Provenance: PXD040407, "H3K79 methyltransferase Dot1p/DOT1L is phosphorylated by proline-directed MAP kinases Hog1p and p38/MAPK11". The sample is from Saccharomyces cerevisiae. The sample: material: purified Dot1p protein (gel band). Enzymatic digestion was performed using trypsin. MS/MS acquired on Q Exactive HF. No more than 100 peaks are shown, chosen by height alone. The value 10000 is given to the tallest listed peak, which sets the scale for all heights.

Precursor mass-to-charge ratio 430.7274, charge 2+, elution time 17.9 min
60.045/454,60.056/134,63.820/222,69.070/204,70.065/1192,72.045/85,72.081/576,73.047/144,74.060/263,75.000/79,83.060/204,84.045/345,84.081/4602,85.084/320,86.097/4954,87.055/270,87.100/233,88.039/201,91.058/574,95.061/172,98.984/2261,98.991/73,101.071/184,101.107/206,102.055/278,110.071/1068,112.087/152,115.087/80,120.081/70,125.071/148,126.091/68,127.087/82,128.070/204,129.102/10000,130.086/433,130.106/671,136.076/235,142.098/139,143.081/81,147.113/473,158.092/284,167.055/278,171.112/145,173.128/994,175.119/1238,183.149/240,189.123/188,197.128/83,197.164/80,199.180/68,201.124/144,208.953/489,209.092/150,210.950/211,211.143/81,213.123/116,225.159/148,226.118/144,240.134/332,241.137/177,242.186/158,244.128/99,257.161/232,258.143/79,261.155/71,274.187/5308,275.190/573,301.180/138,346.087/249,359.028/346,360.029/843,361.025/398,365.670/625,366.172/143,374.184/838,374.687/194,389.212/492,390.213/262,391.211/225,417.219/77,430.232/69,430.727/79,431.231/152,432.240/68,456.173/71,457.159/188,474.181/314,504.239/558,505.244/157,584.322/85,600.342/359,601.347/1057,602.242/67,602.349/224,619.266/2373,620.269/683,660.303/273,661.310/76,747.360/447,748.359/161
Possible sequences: {"IKDDDVR": "confident"}
Modifications: none; Error: +0.3 ppm; From protein: Protein SSD1 (SSD1, P24276); Position in protein: 948-954
Ions assigned: [(175.12, "y1+ +R"), (274.19, "y2+ +V"), (389.21, "y3+ +D"), (504.24, "y4+ +D"), (619.27, "y5+ +D"), (747.36, "y6+ +K"), (374.18, "y6++"), (242.19, "b2+ +IK"), (158.09, "y1-NH3+"), (257.16, "y2-NH3+"), (602.24, "y5-NH3+"), (365.67, "y6-NH3++"), (225.16, "b2-NH3+"), (430.73, "precursor++"), (346.09, "int DDD"), (474.18, "int KDDD"), (72.08, "imm V"), (84.08, "imm K-NH3"), (86.10, "imm L/I"), (88.04, "imm D"), (101.11, "imm K"), (112.09, "imm R-NH3"), (85.08, "imm K-NH3 isotope"), (87.10, "imm L/I isotope"), (275.19, "y2+ isotope"), (366.17, "y6-NH3++ isotope"), (374.69, "y6++ isotope"), (390.21, "y3+ isotope"), (505.24, "y4+ isotope"), (620.27, "y5+ isotope"), (748.36, "y6+ isotope")]